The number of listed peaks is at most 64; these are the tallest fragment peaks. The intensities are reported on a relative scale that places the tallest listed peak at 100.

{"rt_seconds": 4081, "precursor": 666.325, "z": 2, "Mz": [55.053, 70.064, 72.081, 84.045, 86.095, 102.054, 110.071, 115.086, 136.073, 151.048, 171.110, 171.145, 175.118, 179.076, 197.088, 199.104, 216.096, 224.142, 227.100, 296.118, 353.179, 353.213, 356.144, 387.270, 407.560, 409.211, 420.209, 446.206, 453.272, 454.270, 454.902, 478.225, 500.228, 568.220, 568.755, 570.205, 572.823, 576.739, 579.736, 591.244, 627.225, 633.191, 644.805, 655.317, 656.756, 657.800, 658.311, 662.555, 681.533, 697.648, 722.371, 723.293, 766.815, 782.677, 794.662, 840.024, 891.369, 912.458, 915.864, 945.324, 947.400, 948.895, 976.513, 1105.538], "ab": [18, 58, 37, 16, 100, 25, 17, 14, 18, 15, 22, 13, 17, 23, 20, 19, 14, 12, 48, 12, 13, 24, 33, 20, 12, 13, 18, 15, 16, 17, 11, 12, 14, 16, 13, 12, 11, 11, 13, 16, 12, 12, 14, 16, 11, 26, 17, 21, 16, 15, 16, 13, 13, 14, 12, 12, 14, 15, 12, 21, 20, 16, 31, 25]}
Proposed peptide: PEEPDIELSFR [high]
Formula: C59H90N14O21 | Matched intensity: 35% | Backbone bonds with an ion: 5 of 10 | Protein: Na+/H+ antiporter (nhaC1, I3R4L8) | Location: 2-12 | Taxon: Haloferax mediterranei
Annotation:
| m/z | ion |
|---|---|
| 70.06 | imm P |
| 84.05 | imm E-H2O |
| 86.10 | imm L/I |
| 102.05 | imm E |
| 175.12 | y1 |
| 199.10 | a2 |
| 227.10 | b2 |
| 356.14 | b3 |
| 409.21 | y3 |
| 568.22 | b5 |
| 657.80 | p-NH3²⁺ |
| 976.51 | y8 |
| 1105.54 | y9 |

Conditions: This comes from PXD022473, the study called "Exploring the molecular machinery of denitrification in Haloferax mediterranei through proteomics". Sampled organism(s): Haloferax mediterranei ATCC 33500. The sample: strain: R-4 (ATCC 33500); material: membrane fraction (detergent micelles); genotype: wild type; treatment: anaerobic with 50 mM nitrate (denitrifying); time: 6 days anaerobic incubation; medium: 20% salt water with 0.5% yeast extract; extract: Triton X-100 solubilised membrane proteins; method: reversed-phase peptide LC, positive ESI QTOF, Auto MS/MS. Digest: trypsin. Fragmentation mode: CID.